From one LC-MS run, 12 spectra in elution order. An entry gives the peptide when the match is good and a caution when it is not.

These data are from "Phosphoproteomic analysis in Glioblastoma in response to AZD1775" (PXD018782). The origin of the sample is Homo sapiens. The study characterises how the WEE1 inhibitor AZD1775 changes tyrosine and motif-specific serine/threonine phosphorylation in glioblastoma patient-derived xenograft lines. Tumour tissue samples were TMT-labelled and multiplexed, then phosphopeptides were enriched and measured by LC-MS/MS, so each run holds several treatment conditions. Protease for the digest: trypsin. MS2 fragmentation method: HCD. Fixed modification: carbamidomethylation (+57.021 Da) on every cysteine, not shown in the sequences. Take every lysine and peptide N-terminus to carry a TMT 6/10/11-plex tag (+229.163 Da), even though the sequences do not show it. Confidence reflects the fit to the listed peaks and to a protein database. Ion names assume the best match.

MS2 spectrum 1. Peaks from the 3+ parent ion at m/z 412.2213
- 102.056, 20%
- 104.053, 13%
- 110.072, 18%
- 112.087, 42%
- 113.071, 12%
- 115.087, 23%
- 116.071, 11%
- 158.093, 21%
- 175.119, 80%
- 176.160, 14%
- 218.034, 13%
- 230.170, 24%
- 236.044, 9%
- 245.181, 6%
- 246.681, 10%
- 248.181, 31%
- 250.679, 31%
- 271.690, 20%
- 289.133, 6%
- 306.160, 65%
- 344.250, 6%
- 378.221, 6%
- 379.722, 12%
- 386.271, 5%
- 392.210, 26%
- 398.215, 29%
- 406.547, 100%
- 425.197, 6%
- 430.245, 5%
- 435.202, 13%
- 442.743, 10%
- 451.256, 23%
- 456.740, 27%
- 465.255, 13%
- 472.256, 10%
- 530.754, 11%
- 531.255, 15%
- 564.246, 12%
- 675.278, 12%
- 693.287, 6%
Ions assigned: 175.119: y1 +R; 306.160: y2 +M; 435.202: y3 +E; 564.246: y4 +E; 693.287: y5 +E; 425.197: y6++ +R; 386.271: b1 +R; 271.690: b2++ +R; 465.255: b5++ +EEE; 158.093: y1-NH3; 289.133: y2-NH3; 675.278: y5-H2O; 456.740: b5-NH3++; 406.547: parent-NH3+++; 102.056: immonium E; 104.053: immonium M; 112.087: immonium R-NH3; 230.170: whole tag
Match: RREEEMR
Reliability: 90%
Other possibilities: none found

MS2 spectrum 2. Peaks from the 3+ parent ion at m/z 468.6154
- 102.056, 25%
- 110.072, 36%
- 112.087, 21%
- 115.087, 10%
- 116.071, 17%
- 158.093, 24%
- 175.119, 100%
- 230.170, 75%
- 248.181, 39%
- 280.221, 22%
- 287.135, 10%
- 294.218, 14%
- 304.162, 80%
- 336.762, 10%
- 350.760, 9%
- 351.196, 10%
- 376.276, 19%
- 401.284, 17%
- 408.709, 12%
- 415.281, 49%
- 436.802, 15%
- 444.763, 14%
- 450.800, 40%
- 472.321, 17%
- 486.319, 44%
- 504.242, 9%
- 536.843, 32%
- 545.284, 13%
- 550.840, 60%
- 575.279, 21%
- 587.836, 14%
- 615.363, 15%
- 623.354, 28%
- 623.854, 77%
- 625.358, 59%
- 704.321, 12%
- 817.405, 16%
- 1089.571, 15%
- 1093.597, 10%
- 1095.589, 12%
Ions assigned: 175.119: y1 +R; 304.162: y2 +E; 504.242: y4 +AE; 575.279: y5 +A; 704.321: y6 +E; 817.405: y7 +L; 294.218: b1++ +K; 350.760: b2++ +L; 415.281: b3++ +E; 450.800: b4++ +A; 486.319: b5++ +A; 550.840: b6++ +E; 615.363: b7++ +E; 158.093: y1-NH3; 287.135: y2-NH3; 102.056: immonium E; 112.087: immonium R-NH3; 230.170: whole tag
Match: KLEAAEER
Reliability: 99%
Other possibilities: none found

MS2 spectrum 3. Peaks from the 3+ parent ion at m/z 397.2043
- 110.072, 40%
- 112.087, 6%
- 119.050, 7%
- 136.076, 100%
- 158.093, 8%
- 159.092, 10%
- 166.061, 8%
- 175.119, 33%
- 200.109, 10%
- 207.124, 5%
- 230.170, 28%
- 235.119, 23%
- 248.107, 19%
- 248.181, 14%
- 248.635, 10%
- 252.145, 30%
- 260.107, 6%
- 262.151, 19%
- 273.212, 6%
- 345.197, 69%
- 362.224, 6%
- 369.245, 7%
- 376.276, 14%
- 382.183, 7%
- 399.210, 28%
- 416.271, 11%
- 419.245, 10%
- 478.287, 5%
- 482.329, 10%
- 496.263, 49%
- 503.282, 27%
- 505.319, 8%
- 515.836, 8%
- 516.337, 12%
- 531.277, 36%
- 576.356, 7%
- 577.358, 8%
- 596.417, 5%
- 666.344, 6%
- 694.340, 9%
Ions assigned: 175.119: y1 +R; 262.151: y2 +S; 399.210: y3 +H; 200.109: y3++; 496.263: y4 +P; 248.635: y4++; 345.197: b1 +D; 531.277: b2 +W; 694.340: b3 +Y; 158.093: y1-NH3; 382.183: y3-NH3; 503.282: a2; 666.344: a3; 207.124: internal PH-CO; 235.119: internal PH; 110.072: immonium H; 112.087: immonium R-NH3; 136.076: immonium Y; 159.092: immonium W; 230.170: whole tag
Match: DWYPHSR
Reliability: 99%
Other possibilities: none found

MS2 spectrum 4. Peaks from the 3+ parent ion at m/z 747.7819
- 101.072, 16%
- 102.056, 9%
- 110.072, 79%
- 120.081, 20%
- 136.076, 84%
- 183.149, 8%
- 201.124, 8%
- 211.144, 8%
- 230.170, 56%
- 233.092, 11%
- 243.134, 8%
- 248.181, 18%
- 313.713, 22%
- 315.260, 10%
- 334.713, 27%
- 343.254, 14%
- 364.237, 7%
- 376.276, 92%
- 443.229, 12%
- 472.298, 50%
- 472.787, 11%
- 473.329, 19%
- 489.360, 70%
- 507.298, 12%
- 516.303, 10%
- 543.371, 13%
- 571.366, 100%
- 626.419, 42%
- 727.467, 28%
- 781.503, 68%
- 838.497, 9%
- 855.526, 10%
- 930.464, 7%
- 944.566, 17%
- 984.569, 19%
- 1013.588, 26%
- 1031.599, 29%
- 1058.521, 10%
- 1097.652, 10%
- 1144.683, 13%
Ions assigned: 376.276: y1 +K; 489.360: y2 +L; 626.419: y3 +H; 313.713: y3++; 727.467: y4 +T; 364.237: y4++; 855.526: y5 +Q; 984.569: y6 +E; 1097.652: y7 +L; 343.254: b1 +I; 472.298: b2 +E; 571.366: b3 +V; 781.503: b5 +PL; 944.566: b6 +Y; 1031.599: b7 +S; 1144.683: b8 +L; 838.497: y5-NH3; 1013.588: b7-H2O; 315.260: a1; 543.371: a3; 183.149: internal PL-CO; 201.124: internal SL; 211.144: internal PL; 243.134: internal LE; 101.072: immonium Q; 102.056: immonium E; 110.072: immonium H; 136.076: immonium Y; 230.170: whole tag
Match: IEVPLYSLLEQTHLK
Reliability: 99%
Other possibilities: none found

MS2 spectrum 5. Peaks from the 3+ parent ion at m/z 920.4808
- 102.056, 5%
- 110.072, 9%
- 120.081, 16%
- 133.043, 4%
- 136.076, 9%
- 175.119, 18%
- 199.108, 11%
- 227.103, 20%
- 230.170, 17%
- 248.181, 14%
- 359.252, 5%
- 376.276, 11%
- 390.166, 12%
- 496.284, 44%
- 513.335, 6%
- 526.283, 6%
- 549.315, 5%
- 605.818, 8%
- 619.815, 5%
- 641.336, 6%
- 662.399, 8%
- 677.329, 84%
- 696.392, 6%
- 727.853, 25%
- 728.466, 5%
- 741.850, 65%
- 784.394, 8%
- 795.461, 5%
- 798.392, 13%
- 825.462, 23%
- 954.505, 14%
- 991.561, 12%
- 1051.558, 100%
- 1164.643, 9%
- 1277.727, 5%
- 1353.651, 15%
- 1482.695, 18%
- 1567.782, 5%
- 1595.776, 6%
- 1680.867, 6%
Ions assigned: 175.119: y1 +R; 549.315: y4 +NFI; 662.399: y5 +L; 825.462: y6 +Y; 954.505: y7 +E; 1051.558: y8 +P; 526.283: y8++; 1164.643: y9 +I; 1277.727: y10 +L; 991.561: b6; 496.284: b6++; 619.815: b8++ +SC; 1353.651: b9 +D; 677.329: b9++; 1482.695: b10 +E; 741.850: b10++; 1595.776: b11 +L; 798.392: b11++; 728.466: b4-NH3; 1567.782: a11; 199.108: internal PE-CO; 227.103: internal PE; 390.166: internal PEY; 102.056: immonium E; 120.081: immonium F; 133.043: immonium C(cam); 136.076: immonium Y; 230.170: whole tag
Match: RVFIMDSCDELIPEYLNFIR
Reliability: 99%
Other possibilities: none found

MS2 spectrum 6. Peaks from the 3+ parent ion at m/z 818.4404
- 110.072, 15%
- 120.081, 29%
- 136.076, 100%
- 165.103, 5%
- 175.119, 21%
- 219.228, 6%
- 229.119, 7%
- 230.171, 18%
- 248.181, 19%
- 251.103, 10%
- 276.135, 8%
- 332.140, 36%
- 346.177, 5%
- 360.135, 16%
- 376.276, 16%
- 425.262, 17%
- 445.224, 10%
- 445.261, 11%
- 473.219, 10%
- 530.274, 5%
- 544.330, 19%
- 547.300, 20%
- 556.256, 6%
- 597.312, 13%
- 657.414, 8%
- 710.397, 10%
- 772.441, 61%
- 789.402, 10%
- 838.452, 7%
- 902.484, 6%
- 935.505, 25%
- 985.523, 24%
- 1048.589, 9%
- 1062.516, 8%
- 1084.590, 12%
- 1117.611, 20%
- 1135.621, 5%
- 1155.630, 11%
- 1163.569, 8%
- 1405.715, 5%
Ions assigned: 175.119: y1 +R; 425.262: y3 +LH; 597.312: y5 +GD; 710.397: y6 +L; 838.452: y7 +Q; 985.523: y8 +F; 1084.590: y9 +V; 1155.630: y10 +A; 1405.715: y12 +SY; 445.261: b2 +SQ; 544.330: b3 +V; 657.414: b4 +L; 772.441: b5 +D; 935.505: b6 +Y; 1048.589: b7 +L; 1135.621: b8 +S; 1117.611: b8-H2O; 229.119: internal LD; 251.103: internal SY; 276.135: internal FQ; 110.072: immonium H; 120.081: immonium F; 136.076: immonium Y; 230.171: whole tag
Match: SQVLDYLSYAVFQLGDLHR
Reliability: 99%
Other possibilities: none found

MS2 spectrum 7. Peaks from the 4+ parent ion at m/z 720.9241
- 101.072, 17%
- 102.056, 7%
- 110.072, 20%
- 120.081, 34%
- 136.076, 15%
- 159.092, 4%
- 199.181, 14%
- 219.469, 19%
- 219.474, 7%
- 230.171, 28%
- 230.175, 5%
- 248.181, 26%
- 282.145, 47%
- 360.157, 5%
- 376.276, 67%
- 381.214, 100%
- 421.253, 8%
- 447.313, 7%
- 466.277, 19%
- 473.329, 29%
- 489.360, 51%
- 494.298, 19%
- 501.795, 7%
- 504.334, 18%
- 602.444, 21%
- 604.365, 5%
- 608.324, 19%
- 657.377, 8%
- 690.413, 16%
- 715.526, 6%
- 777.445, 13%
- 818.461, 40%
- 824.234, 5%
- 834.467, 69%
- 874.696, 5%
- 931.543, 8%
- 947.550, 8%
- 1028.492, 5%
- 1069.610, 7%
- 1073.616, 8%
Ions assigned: 376.276: y1 +K; 489.360: y2 +L; 602.444: y3 +L; 715.526: y4 +L; 608.324: b3 +QYS; 818.461: b5 +PL; 931.543: b6 +L; 1073.616: b8 +AA; 101.072: immonium Q; 102.056: immonium E; 120.081: immonium F; 136.076: immonium Y; 230.171: whole tag
Match: QYSPLLAAFTTQGQSELTLLLK
Reliability: 90%
Other possibilities: none found

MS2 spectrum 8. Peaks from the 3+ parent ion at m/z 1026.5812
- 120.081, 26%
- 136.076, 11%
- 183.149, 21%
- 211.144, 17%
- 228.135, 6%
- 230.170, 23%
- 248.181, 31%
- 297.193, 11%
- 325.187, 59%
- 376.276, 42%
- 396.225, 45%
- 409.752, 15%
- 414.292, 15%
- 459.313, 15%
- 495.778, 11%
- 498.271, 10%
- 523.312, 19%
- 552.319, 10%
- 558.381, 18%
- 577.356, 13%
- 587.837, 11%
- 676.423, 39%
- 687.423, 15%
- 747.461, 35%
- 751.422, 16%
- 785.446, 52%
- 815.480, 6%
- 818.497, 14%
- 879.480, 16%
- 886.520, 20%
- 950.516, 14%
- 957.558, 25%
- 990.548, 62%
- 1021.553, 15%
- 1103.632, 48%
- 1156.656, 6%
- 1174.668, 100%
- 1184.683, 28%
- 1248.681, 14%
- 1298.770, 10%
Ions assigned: 376.276: y1 +K; 523.312: y2 +M[+15.9949]; 751.422: y4 +EV; 879.480: y5 +Q; 950.516: y6 +A; 1021.553: y7 +A; 1248.681: y10 +GGL; 414.292: b2 +LA; 577.356: b3 +Y; 676.423: b4 +V; 747.461: b5 +A; 818.497: b6 +A; 990.548: b8 +GD; 1103.632: b9 +L; 1174.668: b10 +A; 459.313: y2-CH4SO; 558.381: y3-CH4SO; 687.423: y4-CH4SO; 815.480: y5-CH4SO; 886.520: y6-CH4SO; 957.558: y7-CH4SO; 1184.683: y10-CH4SO; 1156.656: b10-H2O; 183.149: internal PI-CO; 211.144: internal PI; 228.135: internal IN; 325.187: internal PIN; 396.225: internal APIN; 120.081: immonium F; 136.076: immonium Y; 230.170: whole tag
Match: LAYVAAGDLAPINAFIGGLAAQEVM[+15.9949]K
Reliability: 99%
Other possibilities: none found

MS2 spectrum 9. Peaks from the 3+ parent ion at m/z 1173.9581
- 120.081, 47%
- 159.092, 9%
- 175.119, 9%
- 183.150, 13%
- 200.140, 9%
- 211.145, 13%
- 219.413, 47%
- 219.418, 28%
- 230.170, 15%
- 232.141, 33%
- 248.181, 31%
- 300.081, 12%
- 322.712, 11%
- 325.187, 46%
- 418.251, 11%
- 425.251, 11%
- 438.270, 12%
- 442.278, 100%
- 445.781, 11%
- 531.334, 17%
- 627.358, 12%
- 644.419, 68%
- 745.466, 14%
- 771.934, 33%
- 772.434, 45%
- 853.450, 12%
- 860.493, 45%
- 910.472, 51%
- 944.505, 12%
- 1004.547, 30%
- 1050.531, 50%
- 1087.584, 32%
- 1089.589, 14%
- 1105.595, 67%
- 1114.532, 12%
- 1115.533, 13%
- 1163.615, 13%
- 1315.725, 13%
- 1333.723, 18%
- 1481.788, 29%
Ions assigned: 175.119: y1 +R; 232.141: y2 +G; 442.278: y4 +PL; 627.358: y6 +GQ; 853.450: y8 +PE; 910.472: y9 +G; 1114.532: y11 +GM[+15.9949]; 418.251: b2 +ST; 531.334: b3 +L; 644.419: b4 +I; 745.466: b5 +T; 860.493: b6 +D; 1004.547: b8 +GS; 1105.595: b9 +T; 1315.725: b11 +PI; 425.251: y4-NH3; 1050.531: y11-CH4SO; 1163.615: y12-CH4SO; 1333.723: y14-CH4SO; 1087.584: b9-H2O; 183.150: internal PI-CO; 211.145: internal PI; 325.187: internal PIN; 438.270: internal PINL; 120.081: immonium F; 230.170: whole tag; 1115.533: y11 iso1
Match: STLITDGSTPINLFNTAFGLLGM[+15.9949]GPEGQPLGR
Reliability: 90%
Other possibilities: none found

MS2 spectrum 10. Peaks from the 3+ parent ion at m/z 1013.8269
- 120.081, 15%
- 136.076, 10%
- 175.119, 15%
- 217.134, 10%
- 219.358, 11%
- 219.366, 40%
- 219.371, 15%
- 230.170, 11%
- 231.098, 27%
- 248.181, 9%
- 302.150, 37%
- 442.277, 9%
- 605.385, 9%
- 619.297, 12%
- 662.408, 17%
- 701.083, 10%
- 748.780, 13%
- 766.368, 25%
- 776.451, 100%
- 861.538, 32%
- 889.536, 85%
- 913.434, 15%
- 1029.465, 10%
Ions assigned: 175.119: y1 +R; 619.297: y5; 766.368: y6 +F; 913.434: y7 +F; 605.385: b3 +LYV; 662.408: b4 +G; 776.451: b5 +N; 889.536: b6 +I; 861.538: a6; 231.098: internal TE; 302.150: internal PFG; 120.081: immonium F; 136.076: immonium Y; 230.170: whole tag
Match: LYVGNIPFGITEEAM[+15.9949]MDFFNAQMR
Reliability: 45%
Other possibilities: LYVGNIPFGITEEAMM[+15.9949]DFFNAQMR, 40%
Localization is not certain.

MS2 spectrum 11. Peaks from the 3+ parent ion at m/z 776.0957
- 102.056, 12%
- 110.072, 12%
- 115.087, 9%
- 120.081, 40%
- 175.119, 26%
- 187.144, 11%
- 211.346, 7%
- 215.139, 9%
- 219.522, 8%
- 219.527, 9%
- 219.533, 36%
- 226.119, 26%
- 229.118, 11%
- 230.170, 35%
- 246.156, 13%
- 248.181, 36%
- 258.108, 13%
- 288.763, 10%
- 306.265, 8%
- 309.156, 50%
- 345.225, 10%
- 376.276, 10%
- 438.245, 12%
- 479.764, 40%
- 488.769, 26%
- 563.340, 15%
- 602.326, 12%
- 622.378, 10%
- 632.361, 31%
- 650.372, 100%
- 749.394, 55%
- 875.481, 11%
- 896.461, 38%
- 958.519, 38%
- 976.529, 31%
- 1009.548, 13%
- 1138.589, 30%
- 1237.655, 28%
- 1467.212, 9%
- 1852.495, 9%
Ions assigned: 175.119: y1 +R; 246.156: y2 +A; 345.225: y3 +V; 602.326: y5 +QE; 749.394: y6 +F; 896.461: y7 +F; 1009.548: y8 +L; 1138.589: y9 +E; 1237.655: y10 +V; 563.340: b3 +FVS; 650.372: b4 +S; 875.481: b6 +PQ; 976.529: b7 +T; 632.361: b4-H2O; 958.519: b7-H2O; 622.378: a4; 187.144: internal TI-CO; 215.139: internal TI; 226.119: internal PQ; 229.118: internal VE; 258.108: internal QE; 102.056: immonium E; 120.081: immonium F; 230.170: whole tag
Match: FVSSPQTIVELFFQEVAR
Reliability: 99%
Other possibilities: none found

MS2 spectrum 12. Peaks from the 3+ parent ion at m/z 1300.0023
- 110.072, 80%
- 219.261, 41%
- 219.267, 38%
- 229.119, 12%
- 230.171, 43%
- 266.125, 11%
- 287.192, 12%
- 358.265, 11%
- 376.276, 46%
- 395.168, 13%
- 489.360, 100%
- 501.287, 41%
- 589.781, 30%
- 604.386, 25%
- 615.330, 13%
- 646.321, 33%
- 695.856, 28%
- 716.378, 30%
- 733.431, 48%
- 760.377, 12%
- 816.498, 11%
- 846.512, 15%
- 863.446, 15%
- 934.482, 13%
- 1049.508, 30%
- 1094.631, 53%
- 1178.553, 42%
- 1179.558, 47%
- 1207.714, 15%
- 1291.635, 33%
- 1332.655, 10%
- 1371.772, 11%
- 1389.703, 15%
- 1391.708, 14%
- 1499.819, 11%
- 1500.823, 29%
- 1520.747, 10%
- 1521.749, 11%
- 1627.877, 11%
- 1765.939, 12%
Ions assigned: 376.276: y1 +K; 489.360: y2 +L; 604.386: y3 +D; 733.431: y4 +E; 846.512: y5 +L; 1094.631: y7 +TF; 1207.714: y8 +I; 1499.819: y10 +EY; 1627.877: y11 +Q; 287.192: b1 +G; 501.287: b3 +VD; 615.330: b4 +N; 716.378: b5 +T; 863.446: b6 +F; 934.482: b7 +A; 1049.508: b8 +D; 1178.553: b9 +E; 1291.635: b10 +L; 358.265: a2; 229.119: internal VE; 266.125: internal HQ; 395.168: internal EHQ; 110.072: immonium H; 230.171: whole tag; 1179.558: b9 iso1
Match: GVDNTFADELVELSTALEHQEYITFLEDLK
Reliability: 90%
Other possibilities: none found